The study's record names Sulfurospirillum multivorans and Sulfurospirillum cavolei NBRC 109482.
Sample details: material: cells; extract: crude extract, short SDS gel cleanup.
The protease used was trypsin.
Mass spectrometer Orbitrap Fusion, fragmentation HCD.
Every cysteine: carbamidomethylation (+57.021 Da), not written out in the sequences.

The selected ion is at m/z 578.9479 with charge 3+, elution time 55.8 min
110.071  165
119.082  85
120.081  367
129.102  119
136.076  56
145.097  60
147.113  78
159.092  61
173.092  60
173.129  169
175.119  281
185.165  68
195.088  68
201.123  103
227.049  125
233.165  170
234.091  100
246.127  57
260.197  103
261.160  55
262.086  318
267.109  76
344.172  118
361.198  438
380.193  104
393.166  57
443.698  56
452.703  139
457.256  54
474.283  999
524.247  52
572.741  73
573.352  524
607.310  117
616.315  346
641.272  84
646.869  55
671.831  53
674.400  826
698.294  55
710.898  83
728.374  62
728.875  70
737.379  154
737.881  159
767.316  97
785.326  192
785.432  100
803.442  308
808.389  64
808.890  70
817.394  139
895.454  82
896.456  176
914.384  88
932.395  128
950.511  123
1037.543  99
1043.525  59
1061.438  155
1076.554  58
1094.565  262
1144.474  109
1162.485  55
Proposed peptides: {"TCLEHGSFETVLWR": 0.99}
Modifications: only the fixed ones
Molecular formula: C77H115N21O23S
Calculated mass: 1733.8195 Da
Precursor mass error: +1.3 ppm
Bonds covered: 12 of 13
Source protein: FeS oxidoreductase (SMUL_2096, A0AA86AMG8)
Residues: 36-49
Matched peaks: {"474.283": "y3", "674.400": "y5", "573.352": "y4", "361.198": "y2", "120.081": "F immonium", "616.315": "y10^2+", "262.086": "b2", "803.442": "y6", "175.119": "y1", "1094.565": "y9", "785.326": "b7", "173.129": "int. TV-28", "110.071": "H immonium", "737.881": "y12^2+ isotope", "1061.438": "b9", "737.379": "y12^2+", "817.394": "y13^2+", "932.395": "b8", "950.511": "y7", "344.172": "y2-17", "607.310": "y10-18^2+", "1144.474": "b10-18", "380.193": "int. LEH", "201.123": "int. TV", "234.091": "a2", "785.432": "y6-18", "1037.543": "y8", "767.316": "b7-18", "914.384": "b8-18", "641.272": "b5", "267.109": "int. EH", "572.741": "b10-18^2+", "808.890": "y13-18^2+ isotope", "728.875": "y12-18^2+ isotope", "195.088": "int. HG", "808.389": "y13-18^2+", "728.374": "y12-18^2+", "159.092": "W immonium", "1076.554": "y9-18", "393.166": "b7^2+", "698.294": "b6", "1162.485": "b10", "457.256": "y3-17", "671.831": "y11-18^2+"}